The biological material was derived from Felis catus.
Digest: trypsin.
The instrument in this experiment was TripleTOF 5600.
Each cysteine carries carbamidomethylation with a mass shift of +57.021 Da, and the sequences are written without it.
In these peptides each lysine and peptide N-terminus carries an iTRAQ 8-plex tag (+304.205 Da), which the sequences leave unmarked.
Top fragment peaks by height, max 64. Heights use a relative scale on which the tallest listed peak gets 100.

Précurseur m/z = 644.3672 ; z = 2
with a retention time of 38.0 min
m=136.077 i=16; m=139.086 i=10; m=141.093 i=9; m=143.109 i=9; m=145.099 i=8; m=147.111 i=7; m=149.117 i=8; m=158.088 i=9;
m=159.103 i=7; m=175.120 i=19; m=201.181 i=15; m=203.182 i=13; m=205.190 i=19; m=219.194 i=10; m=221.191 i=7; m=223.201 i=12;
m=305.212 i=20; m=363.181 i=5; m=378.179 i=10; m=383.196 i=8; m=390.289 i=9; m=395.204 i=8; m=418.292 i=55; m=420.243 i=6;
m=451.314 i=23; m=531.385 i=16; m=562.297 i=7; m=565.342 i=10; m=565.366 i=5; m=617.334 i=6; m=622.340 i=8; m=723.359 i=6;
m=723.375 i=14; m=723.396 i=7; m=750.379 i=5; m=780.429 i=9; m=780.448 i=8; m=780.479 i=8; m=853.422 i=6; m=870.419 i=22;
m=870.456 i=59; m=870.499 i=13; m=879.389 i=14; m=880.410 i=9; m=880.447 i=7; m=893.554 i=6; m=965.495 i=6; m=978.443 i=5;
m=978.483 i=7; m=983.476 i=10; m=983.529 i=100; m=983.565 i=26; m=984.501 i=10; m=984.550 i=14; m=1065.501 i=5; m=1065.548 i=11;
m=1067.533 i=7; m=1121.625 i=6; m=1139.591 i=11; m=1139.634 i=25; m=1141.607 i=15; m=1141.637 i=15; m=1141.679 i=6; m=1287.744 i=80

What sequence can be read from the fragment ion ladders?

A neutral mass of 1286.720 Da follows from the precursor at m/z 644.3672 with charge 2+.

The y series goes from the C-terminus, and its starting value is water plus a proton (19.018):
y1 175.120: +156.102 = R
y3 395.204: +220.084 = possibly G + Y
y5 622.340: +227.136 = possibly A + R, or L/I + N, or Q + V
y6 723.375: +101.035 = T
y7 870.456: +147.081 = F
Spacing between the final y ion and MH+: 417.27 = L/I with the terminal +304.21

For the b series, read from the N-terminus and start from a proton (1.007):
b1 418.292: +417.285 = L/I with the terminal +304.21
b2 565.366: +147.074 = F
b4 780.448: +215.082 = possibly N + T, or Q + S

Joining the ladders at b 780.448 and y 622.340: 114.05 = N
Joining the ladders at b 780.448 and y 395.204: 113.08 = L/I

Result: LFTNL<gap 220.084>R, incomplete where a mass is shown. I and L are not distinguished.

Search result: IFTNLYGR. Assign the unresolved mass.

- YG: calculated 220.085, observed 220.084
Calculated mass 1286.729 Da; observed 1286.720 Da.

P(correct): 99%
Assignments: 175.120 y1; 395.204 y3; 622.340 y5; 723.375 y6; 870.456 y7; 418.292 b1; 565.366 b2; 780.448 b4; 893.554 b5; 378.179 y3-NH3; 853.422 y7-NH3; 1287.744 prec; 136.077 imm Y; 305.212 whole tag